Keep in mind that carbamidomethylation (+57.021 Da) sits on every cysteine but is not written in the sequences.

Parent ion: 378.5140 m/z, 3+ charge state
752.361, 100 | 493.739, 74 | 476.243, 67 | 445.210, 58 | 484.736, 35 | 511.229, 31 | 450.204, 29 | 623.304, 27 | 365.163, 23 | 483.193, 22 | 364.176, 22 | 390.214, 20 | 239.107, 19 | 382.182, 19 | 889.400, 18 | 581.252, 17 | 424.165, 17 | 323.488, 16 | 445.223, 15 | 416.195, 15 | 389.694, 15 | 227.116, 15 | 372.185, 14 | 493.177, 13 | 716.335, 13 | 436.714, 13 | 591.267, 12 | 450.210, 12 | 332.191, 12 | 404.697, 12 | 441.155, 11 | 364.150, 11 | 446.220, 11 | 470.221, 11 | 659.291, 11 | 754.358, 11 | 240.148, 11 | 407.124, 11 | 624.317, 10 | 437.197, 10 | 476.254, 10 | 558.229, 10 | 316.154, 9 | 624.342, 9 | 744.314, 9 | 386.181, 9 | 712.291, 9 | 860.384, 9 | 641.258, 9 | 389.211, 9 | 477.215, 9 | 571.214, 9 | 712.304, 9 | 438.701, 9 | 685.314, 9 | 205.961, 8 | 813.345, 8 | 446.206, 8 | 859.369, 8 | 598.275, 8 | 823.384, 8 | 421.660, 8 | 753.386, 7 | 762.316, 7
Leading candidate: FPHEFSGGQK (prob. 99%)
Molecular formula: C52H72N14O15; Calculated mass: 1132.5302 Da; Precursor error: -8.8 ppm; Share of listed intensity explained: 48%; Bonds covered: 8 of 9; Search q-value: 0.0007; Protein: Glucose import ATP-binding protein GlcV (NEF87_000727, A0ABY6HNI6); Protein's organism: Candidatus Lokiarchaeum; Order taken from the database: Q9-K10
Fragment matches:
y7+ 752.361
y9++ 493.739
y5+ 476.243
y8++ 445.210
y9-H2O++ 484.736
b4+ 511.229
y6+ 623.304
b3-H2O+ 364.176
b3+ 382.182
y8+ 889.400
b2-H2O+ 227.116
y4-NH3+ 372.185
y3+ 332.191
internal-EFS 364.150
y4+ 389.211
b8+ 859.369

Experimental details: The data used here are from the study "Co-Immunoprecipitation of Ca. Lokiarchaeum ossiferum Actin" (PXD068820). This one is from Candidatus Lokiarchaeum ossiferum. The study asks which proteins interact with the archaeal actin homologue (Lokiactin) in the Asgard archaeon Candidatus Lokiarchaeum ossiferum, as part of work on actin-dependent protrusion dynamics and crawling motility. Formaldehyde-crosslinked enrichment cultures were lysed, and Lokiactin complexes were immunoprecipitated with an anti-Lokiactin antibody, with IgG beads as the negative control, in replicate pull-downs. Sample conditions: material: formaldehyde-crosslinked cell lysate; treatment: anti-Lokiactin antibody pull-down; extract: immunoprecipitation, on-bead digest. Protein digestion was performed with trypsin. The spectra were recorded on timsTOF HT.